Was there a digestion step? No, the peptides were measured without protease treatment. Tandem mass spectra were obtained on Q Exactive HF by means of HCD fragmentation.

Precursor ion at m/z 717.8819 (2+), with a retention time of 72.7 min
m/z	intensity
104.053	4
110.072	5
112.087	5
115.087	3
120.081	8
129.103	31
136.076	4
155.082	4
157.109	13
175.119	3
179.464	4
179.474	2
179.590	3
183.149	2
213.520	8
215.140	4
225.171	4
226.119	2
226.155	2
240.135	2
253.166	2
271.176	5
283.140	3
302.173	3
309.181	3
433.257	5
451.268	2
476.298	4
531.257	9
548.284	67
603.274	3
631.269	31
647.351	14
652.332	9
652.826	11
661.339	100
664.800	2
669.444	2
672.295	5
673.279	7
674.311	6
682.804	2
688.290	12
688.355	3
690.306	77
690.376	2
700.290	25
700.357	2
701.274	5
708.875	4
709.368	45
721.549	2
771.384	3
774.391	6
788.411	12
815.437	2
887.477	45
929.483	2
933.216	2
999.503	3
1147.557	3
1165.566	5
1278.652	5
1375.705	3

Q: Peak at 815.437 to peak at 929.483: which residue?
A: Observed difference: 114.046. Matching residue: asparagine (N). Residue mass: 114.043.

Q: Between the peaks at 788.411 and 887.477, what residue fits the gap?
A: A gap of 99.066 fits valine (V), residue mass 99.068.

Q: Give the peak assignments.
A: {"788.41": "y7", "887.48": "y8 +V", "1165.57": "y10 +YD", "1278.65": "y11 +L", "433.26": "b3 +RLY", "548.28": "b4 +D", "647.35": "b5 +V", "815.44": "b7 +PA", "929.48": "b8 +N", "1147.56": "b10 +SM", "652.33": "b11 2+ +R", "271.18": "y2-NH3", "771.38": "y7-NH3", "253.17": "b2-NH3", "531.26": "b4-NH3", "708.88": "parent-H2O 2+", "709.37": "parent-NH3 2+", "283.14": "internal PAN", "104.05": "Imm-M", "112.09": "Imm-R-NH3", "136.08": "Imm-Y"}

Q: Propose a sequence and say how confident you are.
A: RLYDVPANSMRL, 0.99

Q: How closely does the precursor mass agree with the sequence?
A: That is an error of +3.0 ppm, since the calculated m/z is 717.8797.

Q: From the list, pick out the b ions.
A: b3, b4, b5, b7, b8, b10 and b11.